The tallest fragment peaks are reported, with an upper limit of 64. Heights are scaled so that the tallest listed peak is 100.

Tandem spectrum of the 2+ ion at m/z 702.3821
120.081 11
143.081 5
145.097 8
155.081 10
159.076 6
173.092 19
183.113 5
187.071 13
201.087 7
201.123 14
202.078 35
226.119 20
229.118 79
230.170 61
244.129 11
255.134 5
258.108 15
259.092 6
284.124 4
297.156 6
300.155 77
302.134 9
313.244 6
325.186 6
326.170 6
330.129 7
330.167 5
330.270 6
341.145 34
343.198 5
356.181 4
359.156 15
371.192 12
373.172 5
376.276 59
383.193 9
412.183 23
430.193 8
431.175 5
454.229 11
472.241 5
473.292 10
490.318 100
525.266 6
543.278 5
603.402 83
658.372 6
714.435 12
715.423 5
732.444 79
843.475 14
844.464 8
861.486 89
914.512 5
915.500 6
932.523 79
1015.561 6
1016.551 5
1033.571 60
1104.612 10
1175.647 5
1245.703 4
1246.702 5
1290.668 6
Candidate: IDAATAEELNK[TMT6plex] [confident, 99%]
Modified residues: a TMT 6/10/11-plex tag on K11; Chemical formula: C57[13C]4H103N14[15N]O22; Calculated monoisotopic mass: 1402.7507 Da; Precursor mass error: -0.7 ppm; Observed mass: 1402.750 Da
What each peak is: 143.081 (int AA); 145.097 (int AT-CO); 155.081 (int AT-H2O); 159.076 (int DA-CO); 173.092 (int AT); 187.071 (int DA); 201.087 (int AE); 201.123 (a2); 226.119 (int AAT-H2O); 229.118 (b2); 230.170 (intact tag); 244.129 (int AAT); 258.108 (int DAA); 259.092 (int EE); 284.124 (int TAE-H2O); 300.155 (b3); 302.134 (int TAE); 330.129 (int AEE); 343.198 (a4); 359.156 (int DAAT); 371.192 (b4); 373.172 (int ATAE); 376.276 (y1); 431.175 (int TAEE); 454.229 (b5-H2O); 472.241 (b5); 473.292 (y2-NH3); 490.318 (y2); 525.266 (b6-H2O); 543.278 (b6); 603.402 (y3); 714.435 (y4-H2O); 715.423 (y4-NH3); 732.444 (y4); 843.475 (y5-H2O); 844.464 (y5-NH3); 861.486 (y5); 914.512 (y6-H2O); 915.500 (y6-NH3); 932.523 (y6); 1015.561 (y7-H2O); 1016.551 (y7-NH3); 1033.571 (y7); 1104.612 (y8); 1175.647 (y9); 1290.668 (y10)

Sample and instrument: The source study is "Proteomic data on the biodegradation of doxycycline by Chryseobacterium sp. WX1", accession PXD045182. This sample is of Chryseobacterium sp. P567 origin. The sample: strain: WX1; material: cells; time: 24 h; medium: doxycycline degradation medium. The digesting enzyme was trypsin. Instrument and fragmentation method: Orbitrap Exploris 480, HCD.